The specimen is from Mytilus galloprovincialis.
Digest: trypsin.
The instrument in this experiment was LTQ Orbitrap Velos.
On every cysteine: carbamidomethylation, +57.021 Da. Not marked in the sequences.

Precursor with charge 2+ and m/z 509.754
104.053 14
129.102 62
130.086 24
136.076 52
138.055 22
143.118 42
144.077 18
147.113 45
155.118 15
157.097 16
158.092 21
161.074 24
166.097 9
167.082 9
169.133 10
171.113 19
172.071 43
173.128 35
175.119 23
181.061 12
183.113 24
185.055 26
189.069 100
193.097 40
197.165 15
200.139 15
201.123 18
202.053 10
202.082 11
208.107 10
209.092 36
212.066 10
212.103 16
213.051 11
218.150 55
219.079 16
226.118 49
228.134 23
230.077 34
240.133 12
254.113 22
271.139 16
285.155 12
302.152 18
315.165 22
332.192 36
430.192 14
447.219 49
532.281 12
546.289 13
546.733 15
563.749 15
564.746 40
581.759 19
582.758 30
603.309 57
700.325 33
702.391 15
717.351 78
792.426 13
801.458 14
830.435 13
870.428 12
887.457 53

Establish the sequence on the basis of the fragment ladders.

From precursor m/z 509.754 and charge 2+, the neutral mass comes to 1017.493 Da.

y ladder (C-terminus first), start = water + proton (19.018):
y1 147.113: +128.095 = K
y2 218.150: +71.037 = A
y3 332.192: +114.042 = N
y4 447.219: +115.027 = D
y5 546.289: +99.070 = V
y6 603.309: +57.020 = G
y7 717.351: +114.042 = N
y8 830.435: +113.084 = L/I
y9 887.457: +57.022 = G
What remains between the final y ion and the whole peptide (MH+)? 131.04 = M

b series read N-terminus first; origin at a proton (1.007):
b2 189.069: +188.062 = perhaps G + M, or S + T (order unknown)
b3 302.152: +113.083 = L/I

Peptide matched to the spectrum: MGLNGVDNAK, computed mass 1017.491 Da. Note that the steps do not separate L from I.

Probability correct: 99%
Annotation: y(1) +K 147.113, y(2) +A 218.150, y(3) +N 332.192, y(4) +D 447.219, y(5) +V 546.289, y(6) +G 603.309, y(7) +N 717.351, y(8) +L 830.435, y(9) +G 887.457, b(2) +MG 189.069, b(3) +L 302.152, y(1)-H2O 129.102, y(1)-NH3 130.086, y(2)-H2O 200.139, y(2)-NH3 201.123, y(3)-NH3 315.165, y(4)-NH3 430.192, y(7)-NH3 700.325, y(9)-NH3 870.428, a(2) 161.074, internal-GL-CO 143.118, internal-NG-CO 144.077, internal-GV 157.097, internal-GL 171.113, internal-NG 172.071, internal-DN-CO 202.082, internal-LN 228.134, internal-DN 230.077, internal-NGV 271.139, internal-GLN 285.155, immonium M 104.053